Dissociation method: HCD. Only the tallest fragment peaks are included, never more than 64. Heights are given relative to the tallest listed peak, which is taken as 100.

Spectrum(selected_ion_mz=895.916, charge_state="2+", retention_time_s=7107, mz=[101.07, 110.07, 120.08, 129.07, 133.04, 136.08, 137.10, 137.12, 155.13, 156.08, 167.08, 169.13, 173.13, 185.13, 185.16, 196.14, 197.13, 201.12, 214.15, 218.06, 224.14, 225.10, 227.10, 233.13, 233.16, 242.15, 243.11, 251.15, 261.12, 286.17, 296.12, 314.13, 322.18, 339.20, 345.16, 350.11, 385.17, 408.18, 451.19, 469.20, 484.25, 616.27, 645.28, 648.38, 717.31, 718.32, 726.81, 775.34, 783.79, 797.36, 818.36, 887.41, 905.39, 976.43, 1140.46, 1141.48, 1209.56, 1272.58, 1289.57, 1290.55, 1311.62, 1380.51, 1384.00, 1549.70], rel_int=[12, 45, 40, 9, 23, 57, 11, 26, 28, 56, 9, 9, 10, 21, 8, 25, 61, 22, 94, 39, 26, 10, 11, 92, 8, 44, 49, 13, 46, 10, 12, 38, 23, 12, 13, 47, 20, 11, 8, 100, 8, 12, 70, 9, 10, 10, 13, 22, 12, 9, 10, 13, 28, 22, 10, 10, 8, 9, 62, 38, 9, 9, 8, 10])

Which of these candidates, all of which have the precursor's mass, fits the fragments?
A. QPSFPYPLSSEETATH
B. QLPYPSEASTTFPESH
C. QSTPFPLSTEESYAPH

It's B: QLPYPSEASTTFPESH. Matched b and y ions by option: 1 for A, 15 for B and 1 for C.

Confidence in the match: 0.99
Annotated peaks: 101.07 -> a(1); 110.07 -> immonium H; 120.08 -> immonium F; 136.08 -> immonium Y; 156.08 -> y(1); 214.15 -> a(2); 224.14 -> b(2)-H2O; 225.10 -> y(2)-H2O; 227.10 -> internal PE; 233.13 -> internal PY-CO; 242.15 -> b(2); 243.11 -> y(2); 261.12 -> internal PY; 296.12 -> internal PSE-H2O; 314.13 -> internal PSE; 322.18 -> b(3)-NH3; 339.20 -> b(3); 385.17 -> internal PSEA; 451.19 -> y(4)-H2O; 469.20 -> y(4); 484.25 -> b(4)-H2O; 616.27 -> y(5); 645.28 -> y(12)++; 717.31 -> y(6); 726.81 -> y(13)++; 775.34 -> y(14)++; 818.36 -> y(7); 887.41 -> precursor-NH3++; 905.39 -> y(8); 976.43 -> y(9); 1289.57 -> y(12); 1549.70 -> y(14)